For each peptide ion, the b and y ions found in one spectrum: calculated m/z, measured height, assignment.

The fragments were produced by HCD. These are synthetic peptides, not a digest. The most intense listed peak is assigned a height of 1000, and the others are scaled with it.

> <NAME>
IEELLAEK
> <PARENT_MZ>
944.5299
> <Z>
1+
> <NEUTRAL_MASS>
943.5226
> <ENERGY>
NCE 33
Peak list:
147.113;100 = y1
243.134;460 = b2
276.155;110 = y2
347.193;420 = y3
372.177;1000 = b3
460.277;350 = y4
485.261;580 = b4
573.361;160 = y5
598.345;130 = b5
669.382;100 = b6
702.403;160 = y6
798.424;30 = b7
831.446;50 = y7

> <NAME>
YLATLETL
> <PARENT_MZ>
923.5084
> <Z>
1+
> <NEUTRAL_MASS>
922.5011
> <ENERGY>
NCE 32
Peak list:
132.102;90 = y1
233.150;290 = y2
277.155;1000 = b2
348.192;340 = b3
362.192;70 = y3
449.239;390 = b4
475.276;30 = y4
562.324;110 = b5

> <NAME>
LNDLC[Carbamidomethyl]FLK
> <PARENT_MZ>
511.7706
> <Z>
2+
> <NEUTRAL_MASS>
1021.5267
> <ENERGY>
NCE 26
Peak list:
147.113;170 = y1
228.134;310 = b2
260.197;90 = y2
343.161;180 = b3
407.265;110 = y3
455.229;40 = y7++
567.296;420 = y4
680.380;260 = y5
763.344;20 = b6
795.407;1000 = y6
909.450;900 = y7

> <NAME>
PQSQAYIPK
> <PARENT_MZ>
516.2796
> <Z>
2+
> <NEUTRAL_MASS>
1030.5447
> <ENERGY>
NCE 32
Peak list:
147.113;130 = y1
226.119;290 = b2
244.166;1000 = y2
313.151;70 = b3
357.250;70 = y3
441.209;90 = b4
512.246;110 = b5
520.313;30 = y4
591.350;40 = y5
675.310;220 = b6
719.409;30 = y6
788.394;110 = b7
806.441;250 = y7
934.499;90 = y8

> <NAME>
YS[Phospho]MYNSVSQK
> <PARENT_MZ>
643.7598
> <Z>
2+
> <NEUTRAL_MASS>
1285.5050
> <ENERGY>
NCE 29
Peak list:
147.113;200 = y1
275.171;100 = y2
331.069;170 = b2
362.203;730 = y3
461.272;190 = y4
462.109;40 = b3
548.304;390 = y5
662.347;730 = y6
825.410;1000 = y7
956.451;370 = y8
1123.449;110 = y9

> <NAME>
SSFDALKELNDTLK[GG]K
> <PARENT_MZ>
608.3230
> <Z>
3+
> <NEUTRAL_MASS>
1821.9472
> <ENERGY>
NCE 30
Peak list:
147.113;40 = y1
175.071;430 = b2
302.195;10 = y4++
322.140;20 = b3
359.708;20 = y5++
389.251;230 = y2
416.730;20 = y6++
437.167;90 = b4
439.716;30 = b8++
502.335;170 = y3
508.204;50 = b5
537.793;10 = y8++
601.841;320 = y9++
603.382;220 = y4
610.793;10 = b11++
621.288;30 = b6
658.383;330 = y10++
693.901;540 = y11++
718.409;240 = y5
749.383;30 = b7
751.415;1000 = y12++
824.949;970 = y13++
832.452;290 = y6
868.465;120 = y14++
878.425;170 = b8
945.536;120 = y7
991.509;60 = b9
1074.579;180 = y8
1105.552;10 = b10
1202.674;50 = y9
1220.579;20 = b11

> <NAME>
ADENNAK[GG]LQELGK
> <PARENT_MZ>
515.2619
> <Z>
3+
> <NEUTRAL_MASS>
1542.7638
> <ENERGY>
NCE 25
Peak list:
147.113;70 = y1
187.071;480 = b2
204.134;260 = y2
287.663;30 = y5++
316.114;90 = b3
317.218;200 = y3
344.205;80 = y6++
429.191;80 = b7++
430.157;40 = b4
446.261;330 = y4
465.274;310 = y7++
500.793;130 = y8++
544.200;110 = b5
557.814;150 = y9++
574.320;580 = y5
614.284;30 = b10++
614.836;320 = y10++
615.237;180 = b6
679.357;730 = y11++
687.404;1000 = y6
736.871;700 = y12++
857.375;150 = b7
929.541;150 = y7
1000.579;100 = y8
1114.621;40 = y9